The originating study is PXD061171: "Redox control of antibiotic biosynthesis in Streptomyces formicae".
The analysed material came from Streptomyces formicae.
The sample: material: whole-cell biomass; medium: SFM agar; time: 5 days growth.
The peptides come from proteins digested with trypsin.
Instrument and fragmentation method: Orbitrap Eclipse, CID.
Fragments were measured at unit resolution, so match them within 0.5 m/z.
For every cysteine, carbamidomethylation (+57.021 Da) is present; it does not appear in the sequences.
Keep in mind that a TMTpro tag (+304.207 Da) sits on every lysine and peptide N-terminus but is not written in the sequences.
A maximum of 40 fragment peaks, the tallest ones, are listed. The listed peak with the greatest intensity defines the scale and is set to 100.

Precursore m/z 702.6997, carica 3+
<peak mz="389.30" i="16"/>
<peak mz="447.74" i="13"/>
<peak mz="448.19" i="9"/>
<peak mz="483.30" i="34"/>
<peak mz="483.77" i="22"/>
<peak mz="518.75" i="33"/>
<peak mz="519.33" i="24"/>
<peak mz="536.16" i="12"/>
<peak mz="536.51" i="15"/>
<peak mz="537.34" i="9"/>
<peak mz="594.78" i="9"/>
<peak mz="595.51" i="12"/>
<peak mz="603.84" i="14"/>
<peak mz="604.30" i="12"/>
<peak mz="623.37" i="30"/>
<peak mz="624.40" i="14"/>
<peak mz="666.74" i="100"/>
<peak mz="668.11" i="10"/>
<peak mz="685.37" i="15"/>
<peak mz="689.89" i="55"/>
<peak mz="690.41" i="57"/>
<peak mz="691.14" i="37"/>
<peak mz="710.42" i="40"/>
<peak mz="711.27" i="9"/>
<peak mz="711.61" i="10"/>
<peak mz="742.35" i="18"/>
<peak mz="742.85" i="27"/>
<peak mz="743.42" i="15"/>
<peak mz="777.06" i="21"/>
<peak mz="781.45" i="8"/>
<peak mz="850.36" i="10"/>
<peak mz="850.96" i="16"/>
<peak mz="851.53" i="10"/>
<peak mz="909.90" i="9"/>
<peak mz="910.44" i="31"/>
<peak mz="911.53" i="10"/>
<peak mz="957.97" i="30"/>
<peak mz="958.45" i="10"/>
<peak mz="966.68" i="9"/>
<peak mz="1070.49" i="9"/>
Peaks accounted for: y3 +TLR = 389.30; y5 +SF = 623.37; y9 = 1070.49; b4 = 781.45; b6^2 +LA = 483.30; b11^2 = 742.35; b14^2 +SFT = 909.90; b15^2 +L = 966.68; y4-NH3 = 519.33; b12-H2O^2 = 777.06; b10-H2O^2 or y13-H2O^2 = 689.89; y6 or b3 = 710.42; y5 iso1 = 624.40
Rank 1: EFEALAACTVSSFTLR - 0.90
Modifications: only the fixed ones; Molecular formula: C87[13C]7H149N21[15N]2O29S; Explained intensity: 34%; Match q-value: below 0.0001; Protein's organism: Streptomyces formicae